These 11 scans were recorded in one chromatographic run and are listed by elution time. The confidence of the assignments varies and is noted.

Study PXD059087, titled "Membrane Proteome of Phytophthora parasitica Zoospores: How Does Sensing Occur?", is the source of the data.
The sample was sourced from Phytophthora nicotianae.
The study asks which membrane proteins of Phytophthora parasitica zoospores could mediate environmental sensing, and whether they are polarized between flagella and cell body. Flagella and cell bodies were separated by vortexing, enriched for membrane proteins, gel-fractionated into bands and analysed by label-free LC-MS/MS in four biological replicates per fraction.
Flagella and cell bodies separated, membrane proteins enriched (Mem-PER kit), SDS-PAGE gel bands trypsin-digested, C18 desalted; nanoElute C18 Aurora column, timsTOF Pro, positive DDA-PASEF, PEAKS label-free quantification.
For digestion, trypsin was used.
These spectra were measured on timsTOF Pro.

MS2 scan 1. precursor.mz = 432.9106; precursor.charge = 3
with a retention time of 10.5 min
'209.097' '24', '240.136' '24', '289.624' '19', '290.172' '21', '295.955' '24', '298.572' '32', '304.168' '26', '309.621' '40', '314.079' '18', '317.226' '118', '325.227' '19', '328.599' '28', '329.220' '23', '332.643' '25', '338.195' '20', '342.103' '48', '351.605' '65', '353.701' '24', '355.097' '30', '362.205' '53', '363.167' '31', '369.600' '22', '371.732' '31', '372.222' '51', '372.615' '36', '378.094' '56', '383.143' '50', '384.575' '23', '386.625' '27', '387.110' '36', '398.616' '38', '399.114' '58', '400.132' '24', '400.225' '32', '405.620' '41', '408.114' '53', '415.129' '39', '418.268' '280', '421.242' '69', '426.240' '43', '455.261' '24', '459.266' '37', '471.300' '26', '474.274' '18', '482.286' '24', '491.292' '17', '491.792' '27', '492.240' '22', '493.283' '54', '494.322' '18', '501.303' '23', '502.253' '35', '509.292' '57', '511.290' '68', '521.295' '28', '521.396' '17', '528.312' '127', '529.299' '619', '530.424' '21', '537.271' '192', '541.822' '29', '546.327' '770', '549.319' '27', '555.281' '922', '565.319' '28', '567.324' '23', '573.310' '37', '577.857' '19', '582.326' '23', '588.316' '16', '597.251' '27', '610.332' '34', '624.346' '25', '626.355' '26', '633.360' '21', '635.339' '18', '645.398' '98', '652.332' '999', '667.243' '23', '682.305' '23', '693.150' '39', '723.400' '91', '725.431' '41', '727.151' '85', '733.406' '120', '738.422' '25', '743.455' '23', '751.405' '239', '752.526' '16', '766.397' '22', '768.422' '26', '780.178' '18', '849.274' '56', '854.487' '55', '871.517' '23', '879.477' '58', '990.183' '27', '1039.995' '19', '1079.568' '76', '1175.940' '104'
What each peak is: 418.268 -> y4, 546.327 -> y5, 645.398 -> y6, 371.732 -> y7^2, 491.292 -> y9^2, 555.281 -> b5, 652.332 -> b6, 751.405 -> b7, 528.312 -> y5-18, 529.299 -> y5-17, 725.431 -> y7-17, 482.286 -> y9-18^2, 426.240 -> b4-18, 537.271 -> b5-18, 240.136 -> internal KE(-18.01)
Ranked matches:
* ESVKE(-18.01)PVQTGLK [0.35]
* other [0.65]

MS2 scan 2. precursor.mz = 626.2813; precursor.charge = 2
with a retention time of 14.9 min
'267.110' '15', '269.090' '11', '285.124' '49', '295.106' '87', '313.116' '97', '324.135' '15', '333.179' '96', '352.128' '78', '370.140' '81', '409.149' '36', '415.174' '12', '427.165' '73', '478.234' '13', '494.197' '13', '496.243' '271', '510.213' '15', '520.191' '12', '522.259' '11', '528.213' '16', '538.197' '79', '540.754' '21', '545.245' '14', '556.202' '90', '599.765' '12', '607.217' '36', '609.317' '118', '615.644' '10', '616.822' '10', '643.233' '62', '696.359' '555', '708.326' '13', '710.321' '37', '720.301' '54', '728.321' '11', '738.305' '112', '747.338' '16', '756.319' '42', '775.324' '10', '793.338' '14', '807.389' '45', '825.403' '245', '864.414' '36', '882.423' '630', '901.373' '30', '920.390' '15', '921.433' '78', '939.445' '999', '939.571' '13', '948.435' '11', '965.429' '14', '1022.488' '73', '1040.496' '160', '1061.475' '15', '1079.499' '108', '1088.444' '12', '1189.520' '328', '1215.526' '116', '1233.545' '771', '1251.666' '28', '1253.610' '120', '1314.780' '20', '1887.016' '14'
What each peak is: 333.179 -> y3, 496.243 -> y4, 696.359 -> y6, 825.403 -> y7, 882.423 -> y8, 939.445 -> y9, 1040.496 -> y10, 313.116 -> b4, 370.140 -> b5, 556.202 -> b7, 643.233 -> b8, 756.319 -> b9, 478.234 -> y4-18, 807.389 -> y7-18, 864.414 -> y8-18, 921.433 -> y9-18, 1022.488 -> y10-18, 1079.499 -> y11-18, 540.754 -> y11-17^2, 295.106 -> b4-18, 352.128 -> b5-18, 409.149 -> b6-18, 538.197 -> b7-18, 738.305 -> b9-18, 901.373 -> b10-18, 728.321 -> a9
Ranked matches:
* GD(-18.01)GTGGESIYGEK [0.65]
* GDGT(-18.01)GGESIYGEK [0.20]
* other [0.15]

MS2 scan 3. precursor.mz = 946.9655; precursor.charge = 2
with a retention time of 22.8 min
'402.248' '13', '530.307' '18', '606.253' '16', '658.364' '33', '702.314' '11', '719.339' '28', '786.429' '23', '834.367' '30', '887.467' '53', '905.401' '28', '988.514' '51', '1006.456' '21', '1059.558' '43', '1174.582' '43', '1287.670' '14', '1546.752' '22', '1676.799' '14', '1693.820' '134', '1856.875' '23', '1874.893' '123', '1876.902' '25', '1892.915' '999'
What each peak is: 402.248 -> y3, 530.307 -> y4, 658.364 -> y5, 786.429 -> y6, 887.467 -> y7, 988.514 -> y8, 1059.558 -> y9, 1174.582 -> y10, 1287.670 -> y11, 1546.752 -> y14, 1693.820 -> y15, 606.253 -> b6, 719.339 -> b7, 834.367 -> b8, 905.401 -> b9, 1006.456 -> b10, 1676.799 -> y15-17, 702.314 -> b7-17, 1892.915 -> p
Ranked matches:
* AQFGSDLDATTQQQLNR [0.99]
Calculated monoisotopic mass: 1891.9024 Da

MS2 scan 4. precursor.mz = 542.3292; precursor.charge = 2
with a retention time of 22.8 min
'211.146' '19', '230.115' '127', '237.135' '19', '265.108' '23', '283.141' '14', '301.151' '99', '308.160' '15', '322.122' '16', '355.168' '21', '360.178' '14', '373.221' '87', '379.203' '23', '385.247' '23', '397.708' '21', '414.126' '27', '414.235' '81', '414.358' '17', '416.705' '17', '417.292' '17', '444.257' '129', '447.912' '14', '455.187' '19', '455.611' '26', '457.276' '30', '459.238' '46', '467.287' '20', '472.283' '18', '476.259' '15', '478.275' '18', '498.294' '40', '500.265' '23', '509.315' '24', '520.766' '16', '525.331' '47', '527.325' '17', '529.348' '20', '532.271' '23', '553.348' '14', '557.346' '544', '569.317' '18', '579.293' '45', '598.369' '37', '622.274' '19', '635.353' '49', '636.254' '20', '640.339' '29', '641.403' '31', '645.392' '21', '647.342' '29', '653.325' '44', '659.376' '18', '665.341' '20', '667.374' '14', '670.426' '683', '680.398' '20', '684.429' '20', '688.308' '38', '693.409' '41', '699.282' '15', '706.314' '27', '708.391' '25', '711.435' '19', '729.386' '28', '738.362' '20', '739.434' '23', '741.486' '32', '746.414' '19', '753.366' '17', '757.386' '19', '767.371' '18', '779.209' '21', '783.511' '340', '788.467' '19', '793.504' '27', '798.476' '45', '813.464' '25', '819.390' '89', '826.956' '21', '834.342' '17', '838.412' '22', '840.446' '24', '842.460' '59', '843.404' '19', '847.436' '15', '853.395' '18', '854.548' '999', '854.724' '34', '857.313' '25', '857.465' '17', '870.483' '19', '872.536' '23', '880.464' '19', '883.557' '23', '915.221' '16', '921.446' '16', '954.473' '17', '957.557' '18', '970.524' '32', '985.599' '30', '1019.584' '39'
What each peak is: 373.221 -> y3, 444.257 -> y4, 557.346 -> y5, 670.426 -> y6, 783.511 -> y7, 854.548 -> y8, 230.115 -> b2, 301.151 -> b3, 414.235 -> b4, 527.325 -> b5, 711.435 -> b7, 283.141 -> b3-18, 509.315 -> b5-18
Ranked matches:
* TQALILAPTR [0.99]
Calculated monoisotopic mass: 1082.6448 Da

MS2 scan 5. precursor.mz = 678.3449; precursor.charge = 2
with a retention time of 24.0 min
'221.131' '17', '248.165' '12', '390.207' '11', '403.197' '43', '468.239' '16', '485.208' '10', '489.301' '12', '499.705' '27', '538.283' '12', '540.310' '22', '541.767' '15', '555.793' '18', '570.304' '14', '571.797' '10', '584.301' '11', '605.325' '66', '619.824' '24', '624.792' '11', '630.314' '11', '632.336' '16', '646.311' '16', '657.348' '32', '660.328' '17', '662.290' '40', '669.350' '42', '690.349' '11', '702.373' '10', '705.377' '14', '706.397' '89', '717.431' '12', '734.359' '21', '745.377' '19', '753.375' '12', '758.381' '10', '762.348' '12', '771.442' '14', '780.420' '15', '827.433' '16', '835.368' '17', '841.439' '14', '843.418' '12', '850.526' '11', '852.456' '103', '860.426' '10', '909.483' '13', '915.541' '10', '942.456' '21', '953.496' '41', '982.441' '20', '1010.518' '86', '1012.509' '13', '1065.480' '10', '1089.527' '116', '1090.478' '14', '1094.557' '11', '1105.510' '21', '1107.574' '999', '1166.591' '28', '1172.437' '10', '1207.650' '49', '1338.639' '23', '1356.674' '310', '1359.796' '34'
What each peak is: 248.165 -> y2, 489.301 -> y4, 705.377 -> y6, 852.456 -> y7, 953.496 -> y8, 1010.518 -> y9, 1107.574 -> y10, 403.197 -> b4, 468.239 -> y8-18^2, 734.359 -> b7-18, 221.131 -> a2, 669.350 -> p-18^2
Ranked matches:
* FTPGTFTN(+0.98)QITK [0.85]
* FTPGTFTNQ(+0.98)ITK [0.10]
Calculated monoisotopic mass: 1354.6769 Da

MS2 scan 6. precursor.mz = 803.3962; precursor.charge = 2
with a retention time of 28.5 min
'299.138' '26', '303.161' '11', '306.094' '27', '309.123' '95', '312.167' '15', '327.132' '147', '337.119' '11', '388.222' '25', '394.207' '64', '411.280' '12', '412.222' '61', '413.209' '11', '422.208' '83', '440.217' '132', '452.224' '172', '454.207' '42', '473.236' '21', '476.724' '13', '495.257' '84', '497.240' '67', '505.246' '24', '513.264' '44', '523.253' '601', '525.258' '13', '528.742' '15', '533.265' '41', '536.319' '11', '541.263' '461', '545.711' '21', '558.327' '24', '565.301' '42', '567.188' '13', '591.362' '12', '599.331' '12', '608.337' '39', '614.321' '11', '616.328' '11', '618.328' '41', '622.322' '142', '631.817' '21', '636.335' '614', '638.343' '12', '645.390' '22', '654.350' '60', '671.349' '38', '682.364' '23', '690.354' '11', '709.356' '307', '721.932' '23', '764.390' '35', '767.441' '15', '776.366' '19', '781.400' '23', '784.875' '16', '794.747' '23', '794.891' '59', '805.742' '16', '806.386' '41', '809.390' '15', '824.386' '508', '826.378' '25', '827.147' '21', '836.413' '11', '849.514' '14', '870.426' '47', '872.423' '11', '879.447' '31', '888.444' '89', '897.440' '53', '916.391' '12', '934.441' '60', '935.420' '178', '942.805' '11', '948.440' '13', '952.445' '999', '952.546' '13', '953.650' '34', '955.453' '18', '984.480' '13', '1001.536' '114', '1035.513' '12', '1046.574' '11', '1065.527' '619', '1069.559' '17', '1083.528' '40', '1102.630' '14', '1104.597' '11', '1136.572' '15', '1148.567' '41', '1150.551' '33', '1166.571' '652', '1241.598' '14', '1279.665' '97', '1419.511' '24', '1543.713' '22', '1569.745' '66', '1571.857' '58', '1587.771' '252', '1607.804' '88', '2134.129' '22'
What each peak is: 452.224 -> y4, 565.301 -> y5, 622.322 -> y6, 709.356 -> y7, 824.386 -> y8, 952.445 -> y9, 476.724 -> y9^2, 1065.527 -> y10, 533.265 -> y10^2, 1166.571 -> y11, 1279.665 -> y12, 327.132 -> b4, 440.217 -> b5, 541.263 -> b6, 654.350 -> b7, 897.440 -> b9, 984.480 -> b10, 388.222 -> y4-64, 558.327 -> y6-64, 806.386 -> y8-18, 888.444 -> y9-64, 934.441 -> y9-18, 935.420 -> y9-17, 1001.536 -> y10-64, 1148.567 -> y11-18, 631.817 -> y12-17^2, 309.123 -> b4-18, 422.208 -> b5-18, 523.253 -> b6-18, 636.335 -> b7-18, 764.390 -> b8-18, 1136.572 -> b12-18, 299.138 -> a4, 412.222 -> a5, 794.891 -> p-17^2
Ranked matches:
* AN(-17.03)GTLTIQDSGIGM(+15.99)TK [0.70]
* other [0.30]

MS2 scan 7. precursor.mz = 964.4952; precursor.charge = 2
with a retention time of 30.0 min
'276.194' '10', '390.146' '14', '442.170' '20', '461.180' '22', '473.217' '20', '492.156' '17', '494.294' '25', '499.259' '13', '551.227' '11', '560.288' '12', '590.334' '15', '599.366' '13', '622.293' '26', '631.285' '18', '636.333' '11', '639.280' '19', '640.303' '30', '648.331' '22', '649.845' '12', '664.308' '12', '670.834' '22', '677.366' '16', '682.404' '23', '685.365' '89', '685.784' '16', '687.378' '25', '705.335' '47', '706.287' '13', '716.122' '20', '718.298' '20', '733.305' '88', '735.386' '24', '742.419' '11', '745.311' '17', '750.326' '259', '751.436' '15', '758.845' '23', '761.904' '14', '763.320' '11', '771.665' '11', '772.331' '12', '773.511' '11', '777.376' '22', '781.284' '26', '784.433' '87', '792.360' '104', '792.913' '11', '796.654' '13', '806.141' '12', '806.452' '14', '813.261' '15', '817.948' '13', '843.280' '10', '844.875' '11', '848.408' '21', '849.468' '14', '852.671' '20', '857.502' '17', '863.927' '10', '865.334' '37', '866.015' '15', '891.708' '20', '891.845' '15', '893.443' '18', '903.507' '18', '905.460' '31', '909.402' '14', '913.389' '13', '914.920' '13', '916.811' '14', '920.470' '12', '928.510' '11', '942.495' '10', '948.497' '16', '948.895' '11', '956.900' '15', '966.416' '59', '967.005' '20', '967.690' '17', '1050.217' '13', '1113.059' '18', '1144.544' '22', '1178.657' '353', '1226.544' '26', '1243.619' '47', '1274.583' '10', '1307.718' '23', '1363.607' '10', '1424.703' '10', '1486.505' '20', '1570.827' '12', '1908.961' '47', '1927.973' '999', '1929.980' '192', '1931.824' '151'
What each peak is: 685.365 -> y7, 784.433 -> y8, 1178.657 -> y12, 735.386 -> y14^2, 750.326 -> b6, 1144.544 -> b10, 1243.619 -> b11, 733.305 -> b6-17, 1927.973 -> p
Ranked matches:
* C(+71.04)GINYQPPTVVPGGDLAR [0.35]
* other [0.65]

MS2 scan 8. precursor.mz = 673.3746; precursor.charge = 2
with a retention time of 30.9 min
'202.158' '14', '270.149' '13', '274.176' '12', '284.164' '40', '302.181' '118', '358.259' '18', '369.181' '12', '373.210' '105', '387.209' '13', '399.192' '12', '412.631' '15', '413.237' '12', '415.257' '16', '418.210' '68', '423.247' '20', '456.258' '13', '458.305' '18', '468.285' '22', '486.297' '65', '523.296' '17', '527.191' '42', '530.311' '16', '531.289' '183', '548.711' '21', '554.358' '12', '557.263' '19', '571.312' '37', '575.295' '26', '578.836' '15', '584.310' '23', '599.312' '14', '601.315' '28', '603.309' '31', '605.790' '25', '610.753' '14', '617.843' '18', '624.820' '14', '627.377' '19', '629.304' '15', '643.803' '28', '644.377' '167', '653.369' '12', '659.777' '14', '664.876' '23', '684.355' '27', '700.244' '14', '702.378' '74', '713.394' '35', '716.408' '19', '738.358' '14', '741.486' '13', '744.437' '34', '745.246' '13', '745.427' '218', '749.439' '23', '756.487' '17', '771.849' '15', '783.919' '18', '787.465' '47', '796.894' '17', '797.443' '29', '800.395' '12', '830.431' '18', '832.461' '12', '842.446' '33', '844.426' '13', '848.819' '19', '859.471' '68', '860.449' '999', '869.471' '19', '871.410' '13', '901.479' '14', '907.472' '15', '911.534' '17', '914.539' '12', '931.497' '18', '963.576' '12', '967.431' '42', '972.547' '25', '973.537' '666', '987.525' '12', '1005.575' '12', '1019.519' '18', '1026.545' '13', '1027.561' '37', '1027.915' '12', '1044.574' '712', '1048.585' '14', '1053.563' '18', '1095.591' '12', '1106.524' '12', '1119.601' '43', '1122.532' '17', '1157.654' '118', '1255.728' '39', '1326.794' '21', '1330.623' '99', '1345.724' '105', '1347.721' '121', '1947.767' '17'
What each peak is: 418.210 -> y3, 531.289 -> y4, 644.377 -> y5, 745.427 -> y6, 860.449 -> y7, 973.537 -> y8, 1044.574 -> y9, 1157.654 -> y10, 373.210 -> b4, 486.297 -> b5, 601.315 -> b6, 702.378 -> b7, 842.446 -> y7-18, 1026.545 -> y9-18, 1027.561 -> y9-17, 284.164 -> b3-18, 468.285 -> b5-18, 684.355 -> b7-18, 797.443 -> b8-18, 274.176 -> a3
Ranked matches:
* TSIAIDTIINQ(+0.98)R [0.70]
* TSIAIDTIIN(+0.98)QR [0.30]

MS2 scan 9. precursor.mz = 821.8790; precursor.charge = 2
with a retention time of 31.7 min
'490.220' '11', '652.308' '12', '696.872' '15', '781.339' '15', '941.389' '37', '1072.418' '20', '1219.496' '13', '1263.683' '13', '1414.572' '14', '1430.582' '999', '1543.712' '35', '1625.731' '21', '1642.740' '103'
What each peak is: 652.308 -> y6, 781.339 -> y7, 941.389 -> y8, 1072.418 -> y9, 1219.496 -> y10, 1430.582 -> y12, 1642.740 -> p
Ranked matches:
* VIPNFMC(+57.02)Q(+0.98)GGDFTR [0.90]
Calculated monoisotopic mass: 1641.7279 Da

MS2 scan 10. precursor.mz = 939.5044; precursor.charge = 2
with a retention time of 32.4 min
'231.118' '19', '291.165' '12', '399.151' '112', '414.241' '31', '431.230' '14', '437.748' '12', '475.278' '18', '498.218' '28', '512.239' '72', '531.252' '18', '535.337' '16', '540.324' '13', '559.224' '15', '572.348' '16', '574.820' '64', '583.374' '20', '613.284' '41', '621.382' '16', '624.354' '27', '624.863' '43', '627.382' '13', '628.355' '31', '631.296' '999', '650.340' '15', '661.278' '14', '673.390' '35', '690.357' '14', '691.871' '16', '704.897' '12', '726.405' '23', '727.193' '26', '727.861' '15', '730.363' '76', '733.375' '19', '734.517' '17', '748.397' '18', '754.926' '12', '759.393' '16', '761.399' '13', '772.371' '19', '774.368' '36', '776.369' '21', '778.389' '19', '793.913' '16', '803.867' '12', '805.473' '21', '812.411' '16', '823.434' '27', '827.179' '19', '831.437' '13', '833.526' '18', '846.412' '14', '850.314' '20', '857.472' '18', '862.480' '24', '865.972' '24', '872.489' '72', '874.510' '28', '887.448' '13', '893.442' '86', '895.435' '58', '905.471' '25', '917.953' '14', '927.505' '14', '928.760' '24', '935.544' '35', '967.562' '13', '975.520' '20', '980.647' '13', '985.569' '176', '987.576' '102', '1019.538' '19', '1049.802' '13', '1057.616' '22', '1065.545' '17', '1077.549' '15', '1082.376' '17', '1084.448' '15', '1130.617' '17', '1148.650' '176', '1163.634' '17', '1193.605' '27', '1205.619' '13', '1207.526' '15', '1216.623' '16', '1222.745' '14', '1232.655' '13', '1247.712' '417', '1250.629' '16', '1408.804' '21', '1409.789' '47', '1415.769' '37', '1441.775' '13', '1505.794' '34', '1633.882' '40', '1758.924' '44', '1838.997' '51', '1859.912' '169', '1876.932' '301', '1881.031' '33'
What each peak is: 631.296 -> y6, 730.363 -> y7, 893.442 -> y8, 1077.549 -> y10, 1205.619 -> y11, 673.390 -> b7, 872.489 -> b9, 985.569 -> b10, 1148.650 -> b11, 574.820 -> b11^2, 1247.712 -> b12, 624.354 -> b12^2, 1415.769 -> b14, 823.434 -> b16^2, 1758.924 -> b17, 613.284 -> y6-18, 967.562 -> b10-18, 1130.617 -> b11-18, 399.151 -> internal PADD, 431.230 -> internal YVPA, 512.239 -> internal PADDL
Ranked matches:
* KGSITSVQAIYVPADDLT [0.99]
Calculated monoisotopic mass: 1876.9782 Da

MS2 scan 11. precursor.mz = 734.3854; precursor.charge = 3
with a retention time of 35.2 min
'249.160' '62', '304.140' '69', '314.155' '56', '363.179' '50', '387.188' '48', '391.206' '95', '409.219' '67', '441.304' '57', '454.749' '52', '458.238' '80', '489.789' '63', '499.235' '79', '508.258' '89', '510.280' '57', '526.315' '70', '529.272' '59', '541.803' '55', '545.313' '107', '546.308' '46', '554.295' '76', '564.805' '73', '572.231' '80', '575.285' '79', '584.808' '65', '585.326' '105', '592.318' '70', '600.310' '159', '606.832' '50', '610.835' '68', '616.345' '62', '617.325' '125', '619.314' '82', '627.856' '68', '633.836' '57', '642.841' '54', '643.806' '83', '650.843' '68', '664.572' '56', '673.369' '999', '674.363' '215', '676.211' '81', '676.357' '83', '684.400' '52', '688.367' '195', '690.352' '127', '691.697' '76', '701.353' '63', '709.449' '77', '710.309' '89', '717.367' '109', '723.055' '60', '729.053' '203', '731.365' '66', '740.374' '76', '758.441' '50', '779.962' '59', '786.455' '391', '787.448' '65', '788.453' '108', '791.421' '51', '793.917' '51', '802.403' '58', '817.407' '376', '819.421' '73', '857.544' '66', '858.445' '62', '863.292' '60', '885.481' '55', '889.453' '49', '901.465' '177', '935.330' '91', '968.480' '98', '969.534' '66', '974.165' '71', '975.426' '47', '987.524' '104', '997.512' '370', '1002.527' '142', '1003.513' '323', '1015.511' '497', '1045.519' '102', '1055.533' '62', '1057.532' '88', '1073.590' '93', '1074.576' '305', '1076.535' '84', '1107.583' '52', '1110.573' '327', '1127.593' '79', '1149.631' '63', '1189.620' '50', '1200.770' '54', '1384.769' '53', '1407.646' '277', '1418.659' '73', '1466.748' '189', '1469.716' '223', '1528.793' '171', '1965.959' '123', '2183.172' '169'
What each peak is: 545.313 -> y4, 616.345 -> y5, 673.369 -> y6, 786.455 -> y7, 901.465 -> y8, 1002.527 -> y9, 1384.769 -> y13, 688.367 -> b7, 817.407 -> b8, 1015.511 -> b10, 1528.793 -> b15, 1055.533 -> y10-18, 584.808 -> y11-18^2, 585.326 -> y11-17^2, 858.445 -> y16-18^2, 997.512 -> b10-18, 1110.573 -> b11-18, 987.524 -> a10, 387.188 -> internal TDLG, 575.285 -> internal PSAVGY
Ranked matches:
* IPSAVGYQ(+0.98)PTLATDLGALQER [0.90]
Calculated monoisotopic mass: 2200.1376 Da